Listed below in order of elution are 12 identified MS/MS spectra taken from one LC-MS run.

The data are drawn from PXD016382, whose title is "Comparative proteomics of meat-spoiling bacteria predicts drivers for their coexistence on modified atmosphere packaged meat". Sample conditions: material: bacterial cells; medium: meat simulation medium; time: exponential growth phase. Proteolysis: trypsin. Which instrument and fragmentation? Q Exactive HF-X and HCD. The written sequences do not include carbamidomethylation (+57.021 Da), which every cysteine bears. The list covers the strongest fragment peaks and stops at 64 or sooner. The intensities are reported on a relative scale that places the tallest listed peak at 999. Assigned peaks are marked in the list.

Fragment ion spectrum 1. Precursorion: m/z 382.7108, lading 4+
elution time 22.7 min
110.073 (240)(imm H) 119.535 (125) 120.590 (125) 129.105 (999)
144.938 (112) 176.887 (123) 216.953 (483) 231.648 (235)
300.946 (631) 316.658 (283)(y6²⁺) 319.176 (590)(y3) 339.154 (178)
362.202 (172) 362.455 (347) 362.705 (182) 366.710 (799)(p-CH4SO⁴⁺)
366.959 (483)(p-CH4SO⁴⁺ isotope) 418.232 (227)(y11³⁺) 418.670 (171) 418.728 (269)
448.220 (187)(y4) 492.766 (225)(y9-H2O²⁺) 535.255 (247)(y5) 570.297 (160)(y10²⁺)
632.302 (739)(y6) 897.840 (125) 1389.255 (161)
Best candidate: M(+15.99)KLHELKPSEGSR
ID confidence: very strong
Molecular formula: C64H110N20O21S
Mass error: +17.4 ppm
Bonds covered: 6 of 12
Organism: Brochothrix thermosphacta
Neutral mass: 1526.814 Da
Residues the ladder does not order: M1-K2, H4-K7, G11-R13

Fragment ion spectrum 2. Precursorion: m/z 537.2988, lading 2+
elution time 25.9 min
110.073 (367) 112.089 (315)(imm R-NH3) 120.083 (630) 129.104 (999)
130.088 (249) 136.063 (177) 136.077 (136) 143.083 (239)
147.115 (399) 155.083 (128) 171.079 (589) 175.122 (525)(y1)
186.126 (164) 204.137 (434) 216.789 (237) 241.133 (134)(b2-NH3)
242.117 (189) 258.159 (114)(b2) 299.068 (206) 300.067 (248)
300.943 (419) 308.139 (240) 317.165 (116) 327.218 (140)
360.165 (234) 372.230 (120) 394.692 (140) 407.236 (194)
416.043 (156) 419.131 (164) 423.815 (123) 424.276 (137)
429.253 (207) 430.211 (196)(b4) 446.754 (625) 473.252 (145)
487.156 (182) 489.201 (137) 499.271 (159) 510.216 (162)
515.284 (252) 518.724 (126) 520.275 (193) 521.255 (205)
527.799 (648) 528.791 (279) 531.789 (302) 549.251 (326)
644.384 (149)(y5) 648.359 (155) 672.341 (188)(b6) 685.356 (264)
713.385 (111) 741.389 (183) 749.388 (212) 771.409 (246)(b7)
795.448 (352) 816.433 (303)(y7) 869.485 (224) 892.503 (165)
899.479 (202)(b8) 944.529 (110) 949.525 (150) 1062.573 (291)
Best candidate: TRGDELVQR
ID confidence: strong
Molecular formula: C43H76N16O16
Mass error: +19.1 ppm
Bonds covered: 5 of 8
Organism: Brochothrix thermosphacta
Neutral mass: 1072.583 Da
Residues the ladder does not order: T1-R2, G3-D4, E5-L6

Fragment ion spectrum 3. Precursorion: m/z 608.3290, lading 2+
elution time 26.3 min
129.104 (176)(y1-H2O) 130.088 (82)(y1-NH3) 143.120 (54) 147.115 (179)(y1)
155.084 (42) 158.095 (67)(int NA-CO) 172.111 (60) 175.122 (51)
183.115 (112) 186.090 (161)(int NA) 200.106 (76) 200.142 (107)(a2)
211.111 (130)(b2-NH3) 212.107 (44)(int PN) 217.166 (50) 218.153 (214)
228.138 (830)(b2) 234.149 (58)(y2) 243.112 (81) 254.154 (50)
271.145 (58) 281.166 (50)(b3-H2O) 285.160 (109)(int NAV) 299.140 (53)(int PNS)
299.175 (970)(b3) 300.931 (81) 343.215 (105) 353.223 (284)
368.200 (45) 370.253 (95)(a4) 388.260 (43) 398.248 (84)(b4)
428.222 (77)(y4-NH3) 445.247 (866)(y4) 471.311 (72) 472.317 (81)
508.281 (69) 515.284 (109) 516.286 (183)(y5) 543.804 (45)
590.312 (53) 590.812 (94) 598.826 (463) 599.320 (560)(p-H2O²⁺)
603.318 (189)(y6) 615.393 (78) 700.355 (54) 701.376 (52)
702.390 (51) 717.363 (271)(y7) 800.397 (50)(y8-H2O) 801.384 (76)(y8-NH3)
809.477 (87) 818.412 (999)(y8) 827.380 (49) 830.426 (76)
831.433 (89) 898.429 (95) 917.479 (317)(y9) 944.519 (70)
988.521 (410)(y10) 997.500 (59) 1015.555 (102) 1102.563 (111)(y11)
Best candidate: INAVTNSAPNSK
ID confidence: very strong
Molecular formula: C50H86N16O19
Mass error: +14.7 ppm
Bonds covered: 10 of 11
Organism: Brochothrix thermosphacta
Neutral mass: 1214.643 Da
Residues the ladder does not order: P9-N10

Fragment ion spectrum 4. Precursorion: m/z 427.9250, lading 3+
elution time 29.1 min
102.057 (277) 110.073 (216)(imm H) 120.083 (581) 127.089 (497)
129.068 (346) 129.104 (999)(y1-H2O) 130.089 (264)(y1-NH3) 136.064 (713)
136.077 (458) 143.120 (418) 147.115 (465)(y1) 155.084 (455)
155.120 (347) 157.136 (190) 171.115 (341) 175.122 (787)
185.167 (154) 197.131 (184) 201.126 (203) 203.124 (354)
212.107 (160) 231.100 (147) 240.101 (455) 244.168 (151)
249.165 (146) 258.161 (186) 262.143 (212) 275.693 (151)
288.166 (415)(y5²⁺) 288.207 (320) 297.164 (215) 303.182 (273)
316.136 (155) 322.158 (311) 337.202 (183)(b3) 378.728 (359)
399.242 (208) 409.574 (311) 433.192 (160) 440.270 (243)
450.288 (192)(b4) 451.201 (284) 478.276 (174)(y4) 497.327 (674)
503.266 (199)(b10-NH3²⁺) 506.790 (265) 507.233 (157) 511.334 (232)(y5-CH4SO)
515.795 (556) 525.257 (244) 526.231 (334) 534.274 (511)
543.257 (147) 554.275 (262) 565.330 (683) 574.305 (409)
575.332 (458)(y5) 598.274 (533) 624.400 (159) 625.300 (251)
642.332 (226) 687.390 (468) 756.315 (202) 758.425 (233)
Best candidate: KAHLVGTPAM(+15.99)IK
ID confidence: strong
Molecular formula: C57H100N16O15S
Mass error: +20.0 ppm
Bonds covered: 5 of 11
Neutral mass: 1280.753 Da
Residues the ladder does not order: K1-H3, V5-T7, A9-I11

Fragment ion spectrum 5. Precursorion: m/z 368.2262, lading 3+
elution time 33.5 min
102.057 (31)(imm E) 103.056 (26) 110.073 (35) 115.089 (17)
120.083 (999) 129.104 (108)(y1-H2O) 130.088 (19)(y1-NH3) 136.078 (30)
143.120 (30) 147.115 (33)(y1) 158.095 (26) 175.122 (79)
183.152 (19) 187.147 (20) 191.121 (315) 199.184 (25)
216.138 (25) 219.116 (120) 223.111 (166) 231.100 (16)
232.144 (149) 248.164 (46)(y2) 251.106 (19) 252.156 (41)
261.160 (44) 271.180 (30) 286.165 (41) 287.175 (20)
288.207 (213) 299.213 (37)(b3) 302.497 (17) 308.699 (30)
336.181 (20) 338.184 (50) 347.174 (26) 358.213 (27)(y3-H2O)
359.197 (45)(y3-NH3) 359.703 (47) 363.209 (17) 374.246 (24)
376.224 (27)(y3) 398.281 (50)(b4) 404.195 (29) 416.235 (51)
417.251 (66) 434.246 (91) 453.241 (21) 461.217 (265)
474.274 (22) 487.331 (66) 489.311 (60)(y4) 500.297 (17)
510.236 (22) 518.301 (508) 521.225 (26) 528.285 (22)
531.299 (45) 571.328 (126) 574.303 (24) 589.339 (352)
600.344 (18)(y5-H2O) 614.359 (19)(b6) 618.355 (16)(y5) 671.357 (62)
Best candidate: KGLVSEIQTK
ID confidence: strong
Molecular formula: C48H87N13O16
Mass error: +15.7 ppm
Bonds covered: 7 of 9
Organism: Brochothrix thermosphacta
Neutral mass: 1101.657 Da
Residues the ladder does not order: K1-L3

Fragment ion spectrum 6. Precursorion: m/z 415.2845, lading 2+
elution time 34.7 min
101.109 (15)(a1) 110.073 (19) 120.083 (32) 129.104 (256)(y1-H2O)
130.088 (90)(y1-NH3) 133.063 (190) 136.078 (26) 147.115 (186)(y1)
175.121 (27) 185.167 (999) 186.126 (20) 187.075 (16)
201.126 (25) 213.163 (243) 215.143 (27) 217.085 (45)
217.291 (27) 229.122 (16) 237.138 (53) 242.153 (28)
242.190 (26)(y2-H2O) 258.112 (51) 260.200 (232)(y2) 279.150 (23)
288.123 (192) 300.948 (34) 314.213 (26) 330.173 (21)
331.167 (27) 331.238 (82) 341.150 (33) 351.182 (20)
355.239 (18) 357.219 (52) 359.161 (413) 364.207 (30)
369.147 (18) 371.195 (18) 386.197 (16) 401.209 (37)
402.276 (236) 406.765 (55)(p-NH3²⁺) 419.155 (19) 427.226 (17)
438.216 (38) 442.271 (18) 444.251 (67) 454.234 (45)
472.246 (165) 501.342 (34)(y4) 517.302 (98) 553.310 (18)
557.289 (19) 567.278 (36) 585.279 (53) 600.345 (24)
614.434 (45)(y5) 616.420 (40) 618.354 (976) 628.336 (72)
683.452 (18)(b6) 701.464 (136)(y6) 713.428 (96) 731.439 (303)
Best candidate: KSLIQIK
ID confidence: strong
Molecular formula: C38H72N10O10
Mass error: +13.4 ppm
Bonds covered: 5 of 6
Neutral mass: 828.554 Da
Residues the ladder does not order: I4-Q5

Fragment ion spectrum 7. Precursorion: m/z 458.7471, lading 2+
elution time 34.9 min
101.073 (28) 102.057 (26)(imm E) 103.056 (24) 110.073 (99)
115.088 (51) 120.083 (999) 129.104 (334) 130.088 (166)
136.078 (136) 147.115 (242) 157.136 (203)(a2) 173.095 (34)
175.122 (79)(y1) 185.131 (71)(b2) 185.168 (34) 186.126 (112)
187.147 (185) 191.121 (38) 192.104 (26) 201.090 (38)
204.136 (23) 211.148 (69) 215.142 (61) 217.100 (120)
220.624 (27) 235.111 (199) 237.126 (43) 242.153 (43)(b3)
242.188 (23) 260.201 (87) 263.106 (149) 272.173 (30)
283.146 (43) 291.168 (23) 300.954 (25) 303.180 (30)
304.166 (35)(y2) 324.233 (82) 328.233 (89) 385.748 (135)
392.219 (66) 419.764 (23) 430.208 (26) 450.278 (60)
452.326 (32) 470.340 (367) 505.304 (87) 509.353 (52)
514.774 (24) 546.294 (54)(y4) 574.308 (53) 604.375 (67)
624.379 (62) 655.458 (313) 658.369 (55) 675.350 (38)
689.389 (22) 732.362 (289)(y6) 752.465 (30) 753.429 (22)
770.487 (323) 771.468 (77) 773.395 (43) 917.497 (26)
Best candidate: ALGELEER
ID confidence: strong
Molecular formula: C38H65N11O15
Mass error: +14.7 ppm
Bonds covered: 5 of 7
Organism: Brochothrix thermosphacta
Neutral mass: 915.480 Da
Residues the ladder does not order: A1-L2, L5-E6

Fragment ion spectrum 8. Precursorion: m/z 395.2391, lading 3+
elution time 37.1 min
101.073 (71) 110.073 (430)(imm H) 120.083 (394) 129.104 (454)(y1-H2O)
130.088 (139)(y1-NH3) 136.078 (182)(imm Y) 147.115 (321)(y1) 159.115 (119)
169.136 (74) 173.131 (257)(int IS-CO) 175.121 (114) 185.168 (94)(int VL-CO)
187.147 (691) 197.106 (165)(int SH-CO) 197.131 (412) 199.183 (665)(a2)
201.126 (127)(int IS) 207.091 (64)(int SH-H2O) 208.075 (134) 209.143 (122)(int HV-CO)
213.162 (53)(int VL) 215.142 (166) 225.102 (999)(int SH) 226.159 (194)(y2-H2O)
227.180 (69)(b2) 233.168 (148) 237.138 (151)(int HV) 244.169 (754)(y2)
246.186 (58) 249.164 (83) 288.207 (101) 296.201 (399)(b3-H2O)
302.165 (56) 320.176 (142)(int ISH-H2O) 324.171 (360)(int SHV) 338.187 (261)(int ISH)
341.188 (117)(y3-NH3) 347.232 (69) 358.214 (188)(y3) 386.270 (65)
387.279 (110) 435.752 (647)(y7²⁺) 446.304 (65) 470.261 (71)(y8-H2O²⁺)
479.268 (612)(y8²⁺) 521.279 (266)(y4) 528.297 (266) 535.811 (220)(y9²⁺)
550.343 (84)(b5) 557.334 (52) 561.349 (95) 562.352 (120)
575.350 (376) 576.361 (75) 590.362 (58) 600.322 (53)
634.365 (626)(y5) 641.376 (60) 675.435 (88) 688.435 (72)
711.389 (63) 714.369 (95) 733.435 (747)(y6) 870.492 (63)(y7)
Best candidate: LISHVLYNPK
ID confidence: very strong
Molecular formula: C56H90N14O14
Mass error: +16.3 ppm
Bonds covered: 9 of 9
Organism: Brochothrix thermosphacta
Neutral mass: 1182.695 Da
Residues the ladder does not order: none

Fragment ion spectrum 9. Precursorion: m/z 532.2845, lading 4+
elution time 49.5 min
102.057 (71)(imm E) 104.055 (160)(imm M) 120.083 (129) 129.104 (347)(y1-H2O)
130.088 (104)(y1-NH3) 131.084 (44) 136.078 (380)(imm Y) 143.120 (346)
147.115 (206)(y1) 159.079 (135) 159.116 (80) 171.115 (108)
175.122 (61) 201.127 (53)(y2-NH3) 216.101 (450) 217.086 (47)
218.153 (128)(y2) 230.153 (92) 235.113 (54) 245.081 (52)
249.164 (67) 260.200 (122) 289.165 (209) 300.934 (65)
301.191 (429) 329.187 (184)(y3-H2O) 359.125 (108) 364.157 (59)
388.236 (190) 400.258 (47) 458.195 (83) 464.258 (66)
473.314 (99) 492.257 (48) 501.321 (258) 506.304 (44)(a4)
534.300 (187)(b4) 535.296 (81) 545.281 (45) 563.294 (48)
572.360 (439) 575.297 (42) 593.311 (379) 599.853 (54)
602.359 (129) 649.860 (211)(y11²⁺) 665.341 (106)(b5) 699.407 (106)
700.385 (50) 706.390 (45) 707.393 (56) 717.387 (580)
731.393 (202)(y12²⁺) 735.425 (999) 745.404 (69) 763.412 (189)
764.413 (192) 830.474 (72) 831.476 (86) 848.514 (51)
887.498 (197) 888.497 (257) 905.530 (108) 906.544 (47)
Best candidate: KYEIMYIVRPDIEEEAK
ID confidence: strong
Molecular formula: C96H152N22O30S
Mass error: +15.2 ppm
Bonds covered: 5 of 16
Organism: Brochothrix thermosphacta
Neutral mass: 2125.109 Da
Residues the ladder does not order: K1-I4, I7-E15
Probable co-eluting peptide: TKFSELGLDENVLK/3 at m/z 531.63, with 230.153: b2, 260.200: y2, 464.258: b4, 473.314: y4, 602.359: y5, 706.390: b6, 717.387: y6, 763.412: b7, 830.474: y7, 887.498: y8

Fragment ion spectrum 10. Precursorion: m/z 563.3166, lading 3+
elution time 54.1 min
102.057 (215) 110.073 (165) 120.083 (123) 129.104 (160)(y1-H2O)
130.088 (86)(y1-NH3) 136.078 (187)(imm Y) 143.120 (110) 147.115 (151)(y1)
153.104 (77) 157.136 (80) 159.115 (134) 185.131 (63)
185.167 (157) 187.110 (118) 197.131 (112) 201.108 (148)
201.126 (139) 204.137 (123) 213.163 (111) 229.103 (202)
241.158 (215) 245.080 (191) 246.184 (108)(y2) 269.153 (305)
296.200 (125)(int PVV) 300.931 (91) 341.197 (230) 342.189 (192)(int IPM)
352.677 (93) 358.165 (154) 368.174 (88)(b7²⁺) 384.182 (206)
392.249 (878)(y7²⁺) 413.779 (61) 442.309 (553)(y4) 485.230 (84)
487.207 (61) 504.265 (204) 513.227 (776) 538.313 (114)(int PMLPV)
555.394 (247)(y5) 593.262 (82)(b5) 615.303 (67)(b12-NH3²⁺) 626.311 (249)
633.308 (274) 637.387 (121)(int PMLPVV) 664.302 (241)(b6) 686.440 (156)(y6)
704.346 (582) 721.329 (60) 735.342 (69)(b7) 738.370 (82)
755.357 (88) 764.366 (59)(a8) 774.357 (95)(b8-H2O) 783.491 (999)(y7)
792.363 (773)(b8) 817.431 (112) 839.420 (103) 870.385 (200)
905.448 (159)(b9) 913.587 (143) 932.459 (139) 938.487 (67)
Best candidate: KDDYAAAGIPMLPVVK
ID confidence: very strong
Molecular formula: C77H126N18O22S
Mass error: +15.7 ppm
Bonds covered: 10 of 15
Organism: Brochothrix thermosphacta
Neutral mass: 1686.928 Da
Residues the ladder does not order: K1-A5, P13-V14

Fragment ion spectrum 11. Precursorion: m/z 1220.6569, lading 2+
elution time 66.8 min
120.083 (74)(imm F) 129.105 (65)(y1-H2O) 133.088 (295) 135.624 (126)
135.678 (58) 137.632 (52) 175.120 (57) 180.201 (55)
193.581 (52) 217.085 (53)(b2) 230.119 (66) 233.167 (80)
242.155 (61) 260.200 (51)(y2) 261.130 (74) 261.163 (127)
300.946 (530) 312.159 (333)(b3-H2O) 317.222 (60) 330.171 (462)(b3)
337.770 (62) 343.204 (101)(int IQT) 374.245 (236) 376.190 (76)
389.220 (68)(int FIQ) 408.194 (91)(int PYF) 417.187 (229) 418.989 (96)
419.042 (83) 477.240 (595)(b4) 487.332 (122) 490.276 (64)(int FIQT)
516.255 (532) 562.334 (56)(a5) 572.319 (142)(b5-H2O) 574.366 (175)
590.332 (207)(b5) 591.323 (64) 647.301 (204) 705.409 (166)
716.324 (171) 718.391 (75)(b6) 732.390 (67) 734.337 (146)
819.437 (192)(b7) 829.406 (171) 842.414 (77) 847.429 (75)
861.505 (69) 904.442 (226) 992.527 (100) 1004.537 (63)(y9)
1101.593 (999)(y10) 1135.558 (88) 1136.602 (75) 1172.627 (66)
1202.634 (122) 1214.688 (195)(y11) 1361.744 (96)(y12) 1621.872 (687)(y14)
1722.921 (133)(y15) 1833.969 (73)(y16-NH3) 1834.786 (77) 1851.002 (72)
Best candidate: DTIFIQTPYFIPDNSVLESLK
ID confidence: strong
Molecular formula: C114H174N24O35
Mass error: +17.2 ppm
Bonds covered: 11 of 20
Neutral mass: 2439.299 Da
Residues the ladder does not order: D1-T2, P8-Y9, D13-S19, L20-K21

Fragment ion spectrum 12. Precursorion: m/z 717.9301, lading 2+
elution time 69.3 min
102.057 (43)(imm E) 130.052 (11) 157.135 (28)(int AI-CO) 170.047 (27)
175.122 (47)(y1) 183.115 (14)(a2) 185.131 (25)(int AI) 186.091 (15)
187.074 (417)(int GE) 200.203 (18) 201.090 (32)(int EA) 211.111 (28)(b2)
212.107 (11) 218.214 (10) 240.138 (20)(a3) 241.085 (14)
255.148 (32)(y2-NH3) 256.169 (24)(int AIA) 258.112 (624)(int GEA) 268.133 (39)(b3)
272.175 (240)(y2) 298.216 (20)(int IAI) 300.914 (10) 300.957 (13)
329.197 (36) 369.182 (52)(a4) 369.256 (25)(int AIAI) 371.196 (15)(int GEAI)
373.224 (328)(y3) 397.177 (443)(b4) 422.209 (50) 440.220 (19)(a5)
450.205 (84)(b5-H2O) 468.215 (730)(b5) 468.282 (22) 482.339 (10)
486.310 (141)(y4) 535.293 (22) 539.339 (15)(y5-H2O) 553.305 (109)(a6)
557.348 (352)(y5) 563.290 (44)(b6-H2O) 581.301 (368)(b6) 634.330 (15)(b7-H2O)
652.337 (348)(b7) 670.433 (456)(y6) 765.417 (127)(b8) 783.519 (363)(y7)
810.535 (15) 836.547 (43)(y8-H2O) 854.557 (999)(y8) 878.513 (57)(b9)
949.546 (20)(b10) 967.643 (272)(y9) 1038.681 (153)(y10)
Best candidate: (-17.03)-QVGEAIAILALTPR
ID confidence: very strong
Molecular formula: C65H111N17O19
Mass error: +14.9 ppm
Bonds covered: 12 of 13
Organism: Brochothrix thermosphacta
Neutral mass: 1433.846 Da
Residues the ladder does not order: Q1-V2